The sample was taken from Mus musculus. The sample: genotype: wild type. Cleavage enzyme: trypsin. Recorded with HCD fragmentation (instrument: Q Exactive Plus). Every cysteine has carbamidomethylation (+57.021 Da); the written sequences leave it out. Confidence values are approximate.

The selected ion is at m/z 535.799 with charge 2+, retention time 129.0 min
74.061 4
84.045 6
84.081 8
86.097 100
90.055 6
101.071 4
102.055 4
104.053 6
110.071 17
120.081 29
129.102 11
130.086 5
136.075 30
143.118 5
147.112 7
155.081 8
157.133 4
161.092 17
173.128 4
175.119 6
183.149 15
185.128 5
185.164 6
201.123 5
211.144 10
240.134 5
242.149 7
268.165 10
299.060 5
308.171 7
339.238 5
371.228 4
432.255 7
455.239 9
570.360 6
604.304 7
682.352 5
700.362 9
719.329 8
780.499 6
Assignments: 90.06 is y1 +A; 161.09 is y2 +A; 371.23 is y4 +PI; 155.08 is b2 +GP; 268.17 is b3 +L; 700.36 is b7; 682.35 is b7-18; 157.13 is int. IA-28; 183.15 is int. PL-28; 185.13 is int. IA; 211.14 is int. PL; 84.05 is imm E-18; 86.10 is imm L/I; 102.06 is imm E; 120.08 is imm F
Best match: GPLVFGEPIAA
Conf.: 99%
Modified residues: none; Formula: C51H79N11O14; Monoisotopic mass: 1069.5808 Da; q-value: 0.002; Neutral mass: 1069.583 Da; Termini: one end was not made by the enzyme; Order not shown by the fragments: G1-P2, V4-E7, P8-I9